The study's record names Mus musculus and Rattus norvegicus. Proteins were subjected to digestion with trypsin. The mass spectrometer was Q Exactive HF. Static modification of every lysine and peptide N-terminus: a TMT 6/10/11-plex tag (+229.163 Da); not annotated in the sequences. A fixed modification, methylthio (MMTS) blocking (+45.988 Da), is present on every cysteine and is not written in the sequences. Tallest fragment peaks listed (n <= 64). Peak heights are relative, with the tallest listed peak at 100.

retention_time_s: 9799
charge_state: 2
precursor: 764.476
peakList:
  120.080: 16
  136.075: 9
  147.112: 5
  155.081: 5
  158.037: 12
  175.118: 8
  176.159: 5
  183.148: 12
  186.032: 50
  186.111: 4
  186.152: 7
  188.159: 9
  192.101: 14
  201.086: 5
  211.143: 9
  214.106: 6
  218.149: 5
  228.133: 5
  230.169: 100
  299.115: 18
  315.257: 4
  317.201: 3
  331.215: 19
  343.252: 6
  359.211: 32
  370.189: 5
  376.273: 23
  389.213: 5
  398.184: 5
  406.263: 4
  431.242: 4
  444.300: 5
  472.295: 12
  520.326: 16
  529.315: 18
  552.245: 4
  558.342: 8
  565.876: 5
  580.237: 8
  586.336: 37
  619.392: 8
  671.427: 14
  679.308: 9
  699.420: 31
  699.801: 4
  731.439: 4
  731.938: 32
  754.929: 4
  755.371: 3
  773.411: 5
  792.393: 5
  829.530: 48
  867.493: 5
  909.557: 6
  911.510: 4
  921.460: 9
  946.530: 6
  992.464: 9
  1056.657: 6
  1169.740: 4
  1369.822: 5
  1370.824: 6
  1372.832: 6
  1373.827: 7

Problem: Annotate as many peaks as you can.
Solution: 376.273 -> y1 +K, 520.326 -> y3 +GS, 619.392 -> y4 +V, 829.530 -> y6 +PI, 1056.657 -> y9 +GGI, 1169.740 -> y10 +L, 359.211 -> b1 +E, 472.295 -> b2 +L, 529.315 -> b3 +G, 586.336 -> b4 +G, 699.420 -> b5 +I, 909.557 -> b7 +PI, 406.263 -> y6-H2O(2+), 331.215 -> a1, 444.300 -> a2, 558.342 -> a4, 671.427 -> a5, 228.133 -> internal LGG, 230.169 -> tag ion

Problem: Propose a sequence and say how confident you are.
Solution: ELGGIPIVGSK
Confidence: 0.99

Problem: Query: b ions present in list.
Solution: b1, b2, b3, b4, b5 and b7.